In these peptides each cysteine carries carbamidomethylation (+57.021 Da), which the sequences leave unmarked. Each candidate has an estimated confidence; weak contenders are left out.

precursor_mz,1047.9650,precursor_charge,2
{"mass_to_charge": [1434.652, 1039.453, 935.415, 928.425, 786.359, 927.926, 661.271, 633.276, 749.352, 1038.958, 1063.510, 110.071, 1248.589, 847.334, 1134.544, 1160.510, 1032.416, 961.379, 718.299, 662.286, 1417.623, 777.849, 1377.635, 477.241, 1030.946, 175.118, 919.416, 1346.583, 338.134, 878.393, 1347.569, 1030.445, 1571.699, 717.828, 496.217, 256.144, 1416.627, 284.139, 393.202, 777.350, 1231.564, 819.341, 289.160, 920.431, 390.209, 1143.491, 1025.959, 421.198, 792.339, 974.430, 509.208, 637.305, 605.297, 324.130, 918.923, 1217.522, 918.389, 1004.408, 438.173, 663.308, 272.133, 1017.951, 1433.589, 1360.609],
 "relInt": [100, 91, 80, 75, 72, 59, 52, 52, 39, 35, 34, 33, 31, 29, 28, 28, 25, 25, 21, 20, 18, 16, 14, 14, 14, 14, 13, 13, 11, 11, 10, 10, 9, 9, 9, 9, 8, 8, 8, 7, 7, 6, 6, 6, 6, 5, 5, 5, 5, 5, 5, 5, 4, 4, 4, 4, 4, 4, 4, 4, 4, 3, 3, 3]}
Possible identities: {"(-17.03)-QEPWHGENAKGESGQSTNR": "99%"}
Chemical formula: C86H127N29O33 | Calculated monoisotopic mass: 2093.9151 Da | Error: +0.2 ppm | Explained intensity: 90% | Bond coverage: 16 of 18 | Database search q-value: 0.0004 | Protein's organism: Homo sapiens | Order taken from the database: Q1-E2, S13-G14
Peak annotations: 1434.652 is y14, 1039.453 is precursor-NH3^2, 935.415 is y9, 928.425 is y17^2+i, 786.359 is y15^2, 927.926 is y17^2, 661.271 is b5, 633.276 is a5, 749.352 is y7, 1038.958 is precursor-H2O^2, 1063.510 is y10, 110.071 is immonium H, 1248.589 is y12, 847.334 is b7, 1134.544 is y11, 1160.510 is b10, 1032.416 is b9, 961.379 is b8, 718.299 is b6, 1417.623 is y14-NH3, 777.849 is y15-NH3^2, 1377.635 is y13, 477.241 is y4, 175.118 is y1, 919.416 is y17-NH3^2, 1346.583 is b12, 338.134 is b3, 878.393 is y8, 1571.699 is y15, 717.828 is y14^2, 256.144 is PW-CO internal, 284.139 is PW internal, 777.350 is y15-H2O^2, 1231.564 is y12-NH3, 819.341 is a7, 289.160 is y2, 390.209 is y3, 1143.491 is b10-NH3, 421.198 is PWH internal, 605.297 is y5, 324.130 is HGE internal, 918.923 is y17-H2O^2, 1217.522 is b11, 918.389 is y9-NH3, 438.173 is HGEN internal, 272.133 is y2-NH3, 1360.609 is y13-NH3

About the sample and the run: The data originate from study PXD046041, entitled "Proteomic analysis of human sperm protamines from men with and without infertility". This one is from Homo sapiens. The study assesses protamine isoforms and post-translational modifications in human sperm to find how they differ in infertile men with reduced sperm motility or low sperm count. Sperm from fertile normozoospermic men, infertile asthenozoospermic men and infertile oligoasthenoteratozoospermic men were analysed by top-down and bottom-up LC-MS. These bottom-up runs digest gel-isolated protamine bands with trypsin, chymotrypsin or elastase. Hypotonic sperm lysis, reduction/alkylation, HCl acid extraction and TCA precipitation of protamines; SDS-PAGE protamine 1/2 bands digested with trypsin, chymotrypsin or elastase; nanoLC C18 30 min gradient, Orbitrap Fusion Lumos data-dependent MS/MS. Experimental condition: material: sperm; extract: acid-extracted protamines, gel bands of protamine 1 and 2. The proteins were cleaved with trypsin. Measurements were performed with Orbitrap Fusion Lumos as the instrument.